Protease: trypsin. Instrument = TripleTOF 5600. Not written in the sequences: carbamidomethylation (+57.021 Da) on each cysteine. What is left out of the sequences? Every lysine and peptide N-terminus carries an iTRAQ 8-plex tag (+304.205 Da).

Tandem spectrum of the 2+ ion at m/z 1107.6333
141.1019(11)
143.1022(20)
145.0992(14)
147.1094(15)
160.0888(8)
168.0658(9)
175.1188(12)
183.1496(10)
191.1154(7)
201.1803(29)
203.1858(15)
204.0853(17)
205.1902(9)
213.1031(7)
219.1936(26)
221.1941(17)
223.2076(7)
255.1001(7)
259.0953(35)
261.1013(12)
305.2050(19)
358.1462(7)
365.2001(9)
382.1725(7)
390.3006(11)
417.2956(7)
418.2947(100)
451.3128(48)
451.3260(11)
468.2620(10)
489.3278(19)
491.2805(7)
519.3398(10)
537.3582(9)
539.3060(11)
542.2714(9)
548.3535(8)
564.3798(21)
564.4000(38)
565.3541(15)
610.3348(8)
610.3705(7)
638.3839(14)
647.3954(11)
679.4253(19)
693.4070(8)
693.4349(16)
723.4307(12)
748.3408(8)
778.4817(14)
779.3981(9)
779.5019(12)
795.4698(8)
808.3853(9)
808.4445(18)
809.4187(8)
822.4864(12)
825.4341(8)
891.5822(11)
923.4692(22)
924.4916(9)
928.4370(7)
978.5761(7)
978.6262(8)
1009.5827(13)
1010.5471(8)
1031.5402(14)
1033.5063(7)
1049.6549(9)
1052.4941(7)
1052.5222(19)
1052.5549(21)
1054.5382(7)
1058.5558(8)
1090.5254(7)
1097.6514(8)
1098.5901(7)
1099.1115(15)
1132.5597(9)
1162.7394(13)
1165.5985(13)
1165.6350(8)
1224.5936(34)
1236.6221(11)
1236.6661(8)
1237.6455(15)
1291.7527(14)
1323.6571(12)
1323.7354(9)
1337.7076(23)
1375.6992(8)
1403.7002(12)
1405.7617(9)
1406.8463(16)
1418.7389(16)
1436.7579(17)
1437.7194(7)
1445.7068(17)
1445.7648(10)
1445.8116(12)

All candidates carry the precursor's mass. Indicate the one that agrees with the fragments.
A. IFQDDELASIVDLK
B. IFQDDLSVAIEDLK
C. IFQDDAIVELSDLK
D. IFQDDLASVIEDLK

Candidate A. b and y ions with a match: 19 for A, 10 for B, 10 for C and 10 for D.

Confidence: 99%
Peak labels: [(390.30, "a1"), (418.29, "b1"), (451.31, "y1"), (564.40, "y2"), (565.35, "b2"), (679.43, "y3"), (693.43, "b3"), (808.44, "b4"), (825.43, "y12^2"), (891.58, "y5"), (923.47, "b5"), (978.63, "y6"), (1049.65, "y7"), (1052.52, "b6"), (1099.11, "precursor-17^2"), (1162.74, "y8"), (1165.60, "b7"), (1236.62, "b8"), (1291.75, "y9"), (1323.66, "b9"), (1418.74, "b10-18"), (1436.76, "b10")]